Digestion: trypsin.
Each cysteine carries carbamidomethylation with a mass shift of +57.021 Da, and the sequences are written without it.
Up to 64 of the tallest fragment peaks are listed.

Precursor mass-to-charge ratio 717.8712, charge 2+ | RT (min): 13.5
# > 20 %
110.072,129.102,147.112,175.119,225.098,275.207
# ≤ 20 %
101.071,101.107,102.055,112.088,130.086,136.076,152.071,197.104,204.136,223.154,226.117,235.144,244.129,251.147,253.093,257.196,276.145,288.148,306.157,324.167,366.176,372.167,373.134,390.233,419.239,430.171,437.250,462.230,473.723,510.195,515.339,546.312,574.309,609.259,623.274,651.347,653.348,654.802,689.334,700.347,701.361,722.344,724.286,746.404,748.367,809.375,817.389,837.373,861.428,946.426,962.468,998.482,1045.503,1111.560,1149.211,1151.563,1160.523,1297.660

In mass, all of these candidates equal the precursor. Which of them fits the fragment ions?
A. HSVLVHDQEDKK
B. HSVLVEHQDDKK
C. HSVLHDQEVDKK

(C)
Per candidate, the matched b and y ions number 11 for A, 11 for B and 18 for C.

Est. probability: 0.99
Peak annotations: 101.071 is Imm-Q, 101.107 is Imm-K, 102.055 is Imm-E, 110.072 is Imm-H, 129.102 is y1-H2O, 130.086 is y1-NH3, 147.112 is y1, 197.104 is a2, 223.154 is int(LH-CO), 225.098 is b2, 244.129 is int(DK), 251.147 is int(LH), 253.093 is int(HD), 257.196 is y2-H2O, 275.207 is y2, 306.157 is b3-H2O, 324.167 is b3, 366.176 is int(LHD), 373.134 is int(DQE), 390.233 is y3, 419.239 is b4-H2O, 437.250 is b4, 473.723 is b8(2+), 510.195 is int(HDQE), 546.312 is a5, 574.309 is b5, 689.334 is b6, 746.404 is y6, 817.389 is b7, 861.428 is y7, 946.426 is b8, 998.482 is y8, 1045.503 is b9, 1111.560 is y9, 1160.523 is b10, 1297.660 is y11